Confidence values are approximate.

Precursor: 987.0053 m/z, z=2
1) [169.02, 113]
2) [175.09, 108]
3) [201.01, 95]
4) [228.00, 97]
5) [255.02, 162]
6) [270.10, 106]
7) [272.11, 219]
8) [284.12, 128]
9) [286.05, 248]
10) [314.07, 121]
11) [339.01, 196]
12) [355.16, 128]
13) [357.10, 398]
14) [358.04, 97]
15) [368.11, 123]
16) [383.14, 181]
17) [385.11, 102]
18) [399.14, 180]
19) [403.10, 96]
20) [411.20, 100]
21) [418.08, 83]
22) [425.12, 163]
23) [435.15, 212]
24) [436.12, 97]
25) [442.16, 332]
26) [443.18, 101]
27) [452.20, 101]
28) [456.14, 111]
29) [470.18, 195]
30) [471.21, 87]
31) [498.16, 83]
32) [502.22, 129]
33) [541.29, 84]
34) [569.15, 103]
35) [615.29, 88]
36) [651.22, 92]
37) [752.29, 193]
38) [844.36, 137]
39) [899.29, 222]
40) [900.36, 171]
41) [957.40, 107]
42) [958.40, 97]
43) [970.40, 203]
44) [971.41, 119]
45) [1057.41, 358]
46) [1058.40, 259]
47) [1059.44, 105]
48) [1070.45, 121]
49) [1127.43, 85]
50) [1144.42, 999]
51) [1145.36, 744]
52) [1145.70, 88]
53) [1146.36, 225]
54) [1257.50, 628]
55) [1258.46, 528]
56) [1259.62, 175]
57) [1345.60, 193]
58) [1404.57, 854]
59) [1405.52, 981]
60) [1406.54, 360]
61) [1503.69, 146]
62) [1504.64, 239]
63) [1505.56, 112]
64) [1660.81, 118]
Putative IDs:
1. ADLGLVFISSAFTSEYPR 0.99
Modifications: none
Chemical formula: C91H137N21O28
Precursor error: +0.9 ppm
Intensity explained: 57%
Bonds covered: 12 of 17
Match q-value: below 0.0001
Protein: FIST C-domain domain-containing protein (Tery_3390, Q10Z33)
Residues: 32-49
Taxon: Trichodesmium erythraeum
Observed mass: 1971.996 Da
Residues the ladder does not order: A1-G4, S14-E15, Y16-P17
Labelled peaks:
175.09	y(1)
435.15	y(3)
651.22	y(5)
752.29	y(6)
899.29	y(7)
970.40	y(8)
1057.41	y(9)
1144.42	y(10)
1257.50	y(11)
1404.57	y(12)
1503.69	y(13)
357.10	b(4)
470.18	b(5)
569.15	b(6)
255.02	y(2)-NH3
418.08	y(3)-NH3
1127.43	y(10)-NH3
169.02	b(2)-H2O
339.01	b(4)-H2O
452.20	b(5)-H2O
442.16	a(5)
541.29	a(6)
272.11	y(2) or a(3)
358.04	b(4) iso1
971.41	y(8) iso1
1058.40	y(9) iso1
1145.36	y(10) iso1
1258.46	y(11) iso1

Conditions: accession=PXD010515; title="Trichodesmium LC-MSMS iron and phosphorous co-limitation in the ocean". Sample species: Trichodesmium erythraeum IMS101. Conditions of this sample: strain: IMS101. The digesting enzyme was trypsin. Recorded on Orbitrap Fusion. The fragment scans are low resolution (about ±0.5 m/z).